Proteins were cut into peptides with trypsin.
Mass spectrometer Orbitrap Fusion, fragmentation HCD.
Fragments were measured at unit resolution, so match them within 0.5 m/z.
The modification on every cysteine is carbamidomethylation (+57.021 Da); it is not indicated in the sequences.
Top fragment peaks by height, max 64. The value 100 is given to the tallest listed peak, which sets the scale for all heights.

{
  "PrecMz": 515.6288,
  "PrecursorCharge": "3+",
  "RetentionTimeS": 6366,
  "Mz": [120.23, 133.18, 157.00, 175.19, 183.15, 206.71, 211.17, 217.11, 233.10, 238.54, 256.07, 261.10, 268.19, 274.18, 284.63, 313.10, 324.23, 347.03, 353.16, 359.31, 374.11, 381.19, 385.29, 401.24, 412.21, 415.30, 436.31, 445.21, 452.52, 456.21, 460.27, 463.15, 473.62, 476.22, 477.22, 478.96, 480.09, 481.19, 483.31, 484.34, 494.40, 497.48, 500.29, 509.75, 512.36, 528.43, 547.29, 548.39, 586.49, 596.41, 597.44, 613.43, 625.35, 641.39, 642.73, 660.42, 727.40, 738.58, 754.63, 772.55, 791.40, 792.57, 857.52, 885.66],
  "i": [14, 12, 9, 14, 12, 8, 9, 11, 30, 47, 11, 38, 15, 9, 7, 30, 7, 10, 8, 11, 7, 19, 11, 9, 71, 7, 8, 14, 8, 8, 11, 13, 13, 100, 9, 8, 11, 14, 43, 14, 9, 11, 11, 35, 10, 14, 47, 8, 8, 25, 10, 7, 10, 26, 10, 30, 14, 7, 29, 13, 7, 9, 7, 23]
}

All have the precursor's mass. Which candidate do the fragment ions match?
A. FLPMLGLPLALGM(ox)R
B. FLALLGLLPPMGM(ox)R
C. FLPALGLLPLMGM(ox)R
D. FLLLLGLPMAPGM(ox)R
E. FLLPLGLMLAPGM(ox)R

Answer: E

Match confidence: confident, 98%
Peak assignments: 476.22 y4; 547.29 y5; 238.54 y4(2+); 261.10 b2; 509.75 prec-18(3+); 660.42 y6; 754.63 b7; 641.39 b6; 885.66 b8; 175.19 y1; 477.22 y4 iso1; 274.18 y5(2+); 586.49 y11(2+); 548.39 y5 iso1; 791.40 y7; 613.43 a6